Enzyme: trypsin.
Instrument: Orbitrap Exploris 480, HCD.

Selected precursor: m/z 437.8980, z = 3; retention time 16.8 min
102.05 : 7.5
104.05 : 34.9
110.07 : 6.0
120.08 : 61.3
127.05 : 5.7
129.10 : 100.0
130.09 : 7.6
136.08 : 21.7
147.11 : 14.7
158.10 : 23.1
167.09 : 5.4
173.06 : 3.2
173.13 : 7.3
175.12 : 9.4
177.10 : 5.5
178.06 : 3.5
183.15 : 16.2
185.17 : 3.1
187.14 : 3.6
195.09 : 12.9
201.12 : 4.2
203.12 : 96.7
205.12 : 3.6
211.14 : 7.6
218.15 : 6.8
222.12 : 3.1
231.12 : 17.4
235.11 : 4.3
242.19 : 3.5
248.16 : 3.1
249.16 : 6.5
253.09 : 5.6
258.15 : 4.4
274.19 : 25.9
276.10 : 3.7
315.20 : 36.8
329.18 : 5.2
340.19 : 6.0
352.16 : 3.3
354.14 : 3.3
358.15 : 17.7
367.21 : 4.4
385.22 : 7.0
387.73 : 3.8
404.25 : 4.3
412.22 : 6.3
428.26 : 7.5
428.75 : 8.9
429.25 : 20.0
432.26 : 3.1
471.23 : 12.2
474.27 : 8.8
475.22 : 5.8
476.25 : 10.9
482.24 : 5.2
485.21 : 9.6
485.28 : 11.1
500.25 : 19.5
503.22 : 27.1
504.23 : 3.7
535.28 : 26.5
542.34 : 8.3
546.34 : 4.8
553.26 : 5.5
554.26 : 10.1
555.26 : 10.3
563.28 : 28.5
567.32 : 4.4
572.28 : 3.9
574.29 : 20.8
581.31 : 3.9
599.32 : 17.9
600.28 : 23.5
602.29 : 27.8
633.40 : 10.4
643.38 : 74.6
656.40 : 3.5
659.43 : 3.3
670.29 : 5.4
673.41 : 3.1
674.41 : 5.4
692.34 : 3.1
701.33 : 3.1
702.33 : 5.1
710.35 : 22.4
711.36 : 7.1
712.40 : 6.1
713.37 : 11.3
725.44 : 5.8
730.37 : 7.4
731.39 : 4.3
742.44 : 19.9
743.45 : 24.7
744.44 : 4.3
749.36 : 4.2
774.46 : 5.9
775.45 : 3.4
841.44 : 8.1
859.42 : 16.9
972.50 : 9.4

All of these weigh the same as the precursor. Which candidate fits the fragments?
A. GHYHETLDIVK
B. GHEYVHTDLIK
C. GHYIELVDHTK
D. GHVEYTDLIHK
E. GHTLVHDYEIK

Option C: GHYIELVDHTK.

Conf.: 0.99
Peaks accounted for: imm E at 102.05, imm H at 110.07, y1-H2O+ at 129.10, y1-NH3+ at 130.09, imm Y at 136.08, y1+ at 147.11, a2+ at 167.09, b2+ at 195.09, y2+ at 248.16, b3+ at 358.15, y3-H2O+ at 367.21, y3+ at 385.22, y7-H2O++ at 412.22, b4+ at 471.23, y4-H2O+ at 482.24, y4+ at 500.25, a5+ at 572.28, y5-H2O+ at 581.31, y5+ at 599.32, b5+ at 600.28, y6+ at 712.40, b6+ at 713.37, y7+ at 841.44
Apparently also in the isolation window: RDGSSVFSSDVR (3+), giving y1+ at 175.12, y2+ at 274.19, y4+ at 476.25, b5+ at 503.22, y5+ at 563.28, b6+ at 602.29, y6+ at 710.35, b7+ at 749.36